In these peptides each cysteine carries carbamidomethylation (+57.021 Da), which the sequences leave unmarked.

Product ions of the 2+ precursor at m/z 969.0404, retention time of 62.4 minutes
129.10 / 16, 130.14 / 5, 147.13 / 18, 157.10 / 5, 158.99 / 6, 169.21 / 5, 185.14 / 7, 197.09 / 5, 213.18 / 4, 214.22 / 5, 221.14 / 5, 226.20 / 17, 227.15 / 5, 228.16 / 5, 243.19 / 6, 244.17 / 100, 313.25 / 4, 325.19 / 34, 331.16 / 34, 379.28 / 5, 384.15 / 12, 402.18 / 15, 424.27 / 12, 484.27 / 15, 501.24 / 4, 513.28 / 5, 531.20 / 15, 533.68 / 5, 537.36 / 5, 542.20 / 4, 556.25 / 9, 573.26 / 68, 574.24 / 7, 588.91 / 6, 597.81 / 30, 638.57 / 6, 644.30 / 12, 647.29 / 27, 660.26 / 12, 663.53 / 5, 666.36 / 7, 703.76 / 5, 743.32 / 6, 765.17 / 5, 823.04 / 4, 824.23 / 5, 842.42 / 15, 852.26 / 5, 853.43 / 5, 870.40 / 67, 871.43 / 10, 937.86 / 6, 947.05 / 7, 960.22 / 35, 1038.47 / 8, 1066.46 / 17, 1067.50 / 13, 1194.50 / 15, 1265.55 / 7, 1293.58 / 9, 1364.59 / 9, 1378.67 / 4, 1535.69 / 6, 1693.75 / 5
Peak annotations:
* 147.13 = y1+ +K
* 244.17 = y2+ +P
* 331.16 = y3+ +S
* 402.18 = y4+ +A
* 531.20 = y5+ +E
* 644.30 = y6+ +I
* 743.32 = y7+ +V
* 871.43 = y8+ +Q
* 1067.50 = y10+ +PV
* 1364.59 = y13+ +SPL
* 573.26 = b5+
* 660.26 = b6+ +S
* 870.40 = b8+ +PL
* 484.27 = b9++ +P
* 1066.46 = b10+ +V
* 1194.50 = b11+ +Q
* 597.81 = b11++
* 1293.58 = b12+ +V
* 647.29 = b12++
* 1535.69 = b14+ +IE
* 1693.75 = b16+ +AS
* 226.20 = y2-H2O+
* 313.25 = y3-H2O+
* 384.15 = y4-H2O+
* 513.28 = y5-H2O+
* 556.25 = b5-NH3+
* 852.26 = b8-H2O+
* 129.10 = a1+
* 842.42 = a8+
* 1038.47 = a10+
* 1378.67 = a13+
* 960.22 = prec-H2O++
* 574.24 = b5+ M+1
Interpretation: RTSLDSPLPVQVIEASPK
Probability: 0.65
Competing matches: RTSLDSPLPVQVLEASPK (0.35)
Observed mass: 1936.066 Da

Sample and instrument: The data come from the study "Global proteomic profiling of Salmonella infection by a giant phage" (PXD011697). Species: Salmonella phage SPN3US. Sample details: material: cells; medium: M9CA medium with glucose. Proteins were cut into peptides with trypsin. The spectra were recorded on Orbitrap Fusion Lumos. Fragment m/z values are accurate only to about 0.5.